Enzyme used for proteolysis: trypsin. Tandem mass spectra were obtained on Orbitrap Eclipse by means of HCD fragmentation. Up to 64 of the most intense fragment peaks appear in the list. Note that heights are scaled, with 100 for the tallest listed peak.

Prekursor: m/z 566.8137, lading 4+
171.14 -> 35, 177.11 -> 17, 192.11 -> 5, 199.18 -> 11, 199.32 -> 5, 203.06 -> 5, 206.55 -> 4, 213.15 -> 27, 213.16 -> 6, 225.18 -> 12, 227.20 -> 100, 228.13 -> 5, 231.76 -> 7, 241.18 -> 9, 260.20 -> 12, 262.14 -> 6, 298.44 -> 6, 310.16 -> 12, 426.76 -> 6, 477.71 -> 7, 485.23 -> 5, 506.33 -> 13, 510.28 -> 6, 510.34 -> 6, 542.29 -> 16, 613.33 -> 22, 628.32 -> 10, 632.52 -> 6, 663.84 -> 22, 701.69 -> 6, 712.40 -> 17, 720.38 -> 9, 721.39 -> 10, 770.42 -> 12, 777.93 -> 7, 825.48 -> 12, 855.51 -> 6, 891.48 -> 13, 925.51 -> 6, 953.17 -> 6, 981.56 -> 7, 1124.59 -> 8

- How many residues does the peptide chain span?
  Its length is 18 residues.

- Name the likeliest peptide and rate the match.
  {"KGENLAVLIAMK[+226.0776]MEHILK": "90%"}

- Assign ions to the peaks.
  y9 2+ at 663.84; b6 at 613.33; b7 at 712.40; b5 at 542.29; b8 at 825.48; y6 at 770.42; y2 at 260.20; y8 2+ at 628.32; y10 2+ at 720.38; y7 at 1124.59; y4 at 510.34

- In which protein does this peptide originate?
  GM14617p (Mccc1, Q9V9T5), residues 647 to 664.

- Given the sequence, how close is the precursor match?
  Computed m/z 566.8136, giving +0.1 ppm error.

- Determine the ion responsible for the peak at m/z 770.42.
  The ion y6 gives the peak at m/z 770.42; it corresponds to the last 6 residues (MEHILK), charge 1+.